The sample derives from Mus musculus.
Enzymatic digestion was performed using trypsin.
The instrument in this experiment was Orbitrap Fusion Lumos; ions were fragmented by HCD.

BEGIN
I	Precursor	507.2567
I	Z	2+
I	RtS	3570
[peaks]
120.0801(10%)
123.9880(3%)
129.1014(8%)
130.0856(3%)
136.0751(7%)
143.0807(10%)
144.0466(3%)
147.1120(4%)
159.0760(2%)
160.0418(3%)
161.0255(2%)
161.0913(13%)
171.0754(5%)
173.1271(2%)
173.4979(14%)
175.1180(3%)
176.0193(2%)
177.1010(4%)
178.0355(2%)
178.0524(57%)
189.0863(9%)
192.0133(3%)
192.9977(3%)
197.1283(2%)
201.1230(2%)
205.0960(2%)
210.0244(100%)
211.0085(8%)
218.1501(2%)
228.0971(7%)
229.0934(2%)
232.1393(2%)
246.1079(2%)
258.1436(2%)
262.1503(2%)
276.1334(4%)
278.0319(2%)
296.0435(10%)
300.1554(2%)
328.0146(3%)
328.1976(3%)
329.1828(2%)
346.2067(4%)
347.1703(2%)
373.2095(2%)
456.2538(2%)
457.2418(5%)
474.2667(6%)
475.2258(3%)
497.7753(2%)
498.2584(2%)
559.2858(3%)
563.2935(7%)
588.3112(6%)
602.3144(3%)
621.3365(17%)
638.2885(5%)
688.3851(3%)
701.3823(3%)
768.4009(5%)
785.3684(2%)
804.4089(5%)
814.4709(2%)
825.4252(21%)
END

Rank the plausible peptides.
1. STGFFQQAK (0.99)

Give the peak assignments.
825.4252: y7, 621.3365: y5, 161.0913: a2, 120.0801: Imm-F, 189.0863: b2, 129.1014: y1-H2O, 228.0971: b3-H2O, 474.2667: y4, 171.0754: b2-H2O, 768.4009: y6, 457.2418: y4-NH3, 147.1120: y1, 346.2067: y3, 328.1976: y3-H2O, 475.2258: int. FQQA, 130.0856: y1-NH3, 329.1828: y3-NH3, 218.1501: y2, 456.2538: y4-H2O, 246.1079: b3, 201.1230: y2-NH3

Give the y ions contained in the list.
y1, y2, y3, y4, y5, y6 and y7.

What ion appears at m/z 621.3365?
m/z 621.3365 is identified as y5, representing the last 5 residues (FQQAK), charge 1+.